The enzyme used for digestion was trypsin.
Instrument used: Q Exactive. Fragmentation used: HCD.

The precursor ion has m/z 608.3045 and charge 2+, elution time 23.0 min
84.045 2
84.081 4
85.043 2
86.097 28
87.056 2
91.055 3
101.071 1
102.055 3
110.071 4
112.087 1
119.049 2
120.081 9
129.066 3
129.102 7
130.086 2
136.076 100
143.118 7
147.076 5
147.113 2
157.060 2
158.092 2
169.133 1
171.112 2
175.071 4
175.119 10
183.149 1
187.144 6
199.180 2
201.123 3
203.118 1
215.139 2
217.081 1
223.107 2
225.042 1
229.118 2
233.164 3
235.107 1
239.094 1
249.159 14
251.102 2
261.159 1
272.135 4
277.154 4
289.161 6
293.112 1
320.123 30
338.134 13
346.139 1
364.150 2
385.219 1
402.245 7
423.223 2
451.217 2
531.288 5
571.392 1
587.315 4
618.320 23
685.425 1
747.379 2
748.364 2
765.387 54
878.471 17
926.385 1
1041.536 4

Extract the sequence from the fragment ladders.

The neutral mass calculated from the precursor m/z 608.3045 and charge 2+ is 1214.594 Da.

y ladder, read from the C-terminal end, beginning with water plus a proton (19.018):
y1 175.119: +156.101 = R
y2 289.161: +114.042 = N
y3 402.245: +113.084 = L/I
y4 531.288: +129.043 = E
y5 618.320: +87.032 = S
y6 765.387: +147.067 = F
y7 878.471: +113.084 = L/I
y8 1041.536: +163.065 = Y
From the final y ion to the full peptide (MH+): 174.07 = tentatively S + S

We read the b series from the N-terminus, starting from a proton (1.007):
b2 175.071: +174.064 = tentatively S + S
b3 338.134: +163.063 = Y
b4 451.217: +113.083 = L/I

Result: [174.064 Da]YLFSELNR, incomplete where a mass is shown. L is written for L/I.

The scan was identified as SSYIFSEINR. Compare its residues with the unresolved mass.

SS accounts for the 174.064 gap (calc. 174.064).
The whole peptide comes to 1214.593 Da, against 1214.594 measured.

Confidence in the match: confident, 99%
Peak labels:
175.119	y1
289.161	y2
402.245	y3
531.288	y4
618.320	y5
765.387	y6
878.471	y7
1041.536	y8
175.071	b2
338.134	b3
451.217	b4
158.092	y1-NH3
272.135	y2-NH3
385.219	y3-NH3
747.379	y6-H2O
748.364	y6-NH3
157.060	b2-H2O
320.123	b3-H2O
147.076	a2
423.223	a4
217.081	int(SE)
223.107	int(SY-CO)
233.164	int(IF-CO)
235.107	int(FS)
249.159	int(YI-CO)
251.102	int(SY)
261.159	int(IF)
277.154	int(YI)
346.139	int(FSE-H2O)
364.150	int(FSE)
84.045	immonium E-H2O
86.097	immonium L/I
87.056	immonium N
102.055	immonium E
112.087	immonium R-NH3
120.081	immonium F
136.076	immonium Y